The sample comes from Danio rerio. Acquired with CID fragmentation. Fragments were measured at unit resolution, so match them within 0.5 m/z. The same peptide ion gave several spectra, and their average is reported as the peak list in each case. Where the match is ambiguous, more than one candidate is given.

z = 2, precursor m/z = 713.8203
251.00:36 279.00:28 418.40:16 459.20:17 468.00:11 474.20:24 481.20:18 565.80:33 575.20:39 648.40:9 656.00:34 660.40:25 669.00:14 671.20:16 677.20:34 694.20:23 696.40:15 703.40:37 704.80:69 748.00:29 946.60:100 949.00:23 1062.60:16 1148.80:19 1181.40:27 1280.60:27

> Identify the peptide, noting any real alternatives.
DYSDPTSDQTAVK
P(correct): 0.99

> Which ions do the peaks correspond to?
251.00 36 a2
279.00 28 b2
418.40 16 y4
459.20 17 n/a
468.00 11 n/a
474.20 24 y9++
481.20 18 b4
565.80 33 y11-H2O++
575.20 39 y11++
648.40 9 n/a
656.00 34 n/a
660.40 25 n/a
669.00 14 n/a
671.20 16 n/a
677.20 34 n/a
694.20 23 n/a
696.40 15 n/a
703.40 37 n/a
704.80 69 precursor-H2O++
748.00 29 n/a
946.60 100 y9
949.00 23 n/a
1062.60 16 n/a
1148.80 19 y11
1181.40 27 b11
1280.60 27 b12

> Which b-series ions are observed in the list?
b2, b4, b11 and b12.

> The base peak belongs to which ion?
m/z 946.60, ion y9, the last 9 residues (PTSDQTAVK), charge 1+.